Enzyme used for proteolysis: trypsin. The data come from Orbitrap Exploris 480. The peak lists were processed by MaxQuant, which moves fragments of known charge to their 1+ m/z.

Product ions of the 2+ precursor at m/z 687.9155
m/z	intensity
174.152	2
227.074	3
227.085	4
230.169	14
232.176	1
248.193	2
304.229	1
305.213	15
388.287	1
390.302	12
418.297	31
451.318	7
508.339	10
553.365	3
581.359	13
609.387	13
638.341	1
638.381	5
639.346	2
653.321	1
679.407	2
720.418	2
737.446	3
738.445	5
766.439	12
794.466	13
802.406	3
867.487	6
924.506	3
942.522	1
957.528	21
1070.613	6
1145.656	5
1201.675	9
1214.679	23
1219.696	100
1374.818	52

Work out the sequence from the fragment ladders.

Precursor at m/z 687.9155 and 2+, hence neutral mass 1373.816 Da.

y ions in order from the C-terminus, measured from water plus a proton (19.018):
y1 451.318: +432.300 = K(+304.21)
y2 508.339: +57.021 = G
y3 609.387: +101.048 = T
y4 737.446: +128.059 = Q
y5 794.466: +57.020 = G
y6 957.528: +163.062 = Y
Remainder from the last y ion to MH+: 417.30 = L/I with the terminal +304.21

b series, read from the N-terminus, starting from a proton (1.007):
b1 418.297: +417.290 = L/I with the terminal +304.21
b2 581.359: +163.062 = Y
b3 638.381: +57.022 = G
b4 766.439: +128.058 = Q
b5 867.487: +101.048 = T
b6 924.506: +57.019 = G
Last b -> MH+ - H2O (whole peptide): 432.31 = K(+304.21)

[TMTpro]-LYGQTGK[TMTpro], calculated mass 1373.816 Da, is the peptide that was matched. The steps do not tell L from I, so the letters chosen there are not shown by the ladders.

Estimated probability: 99%
Fragment assignments: 1374.82 = prec | 418.30 = b1 | 957.53 = y6 | 305.21 = cleaved tag | 581.36 = b2 | 794.47 = y5 | 609.39 = y3 | 766.44 = b4 | 390.30 = a1 | 508.34 = y2 | 451.32 = y1 | 867.49 = b5 | 638.38 = b3 | 738.45 = a4 | 553.37 = a2 | 924.51 = b6 | 737.45 = y4 | 720.42 = y4-17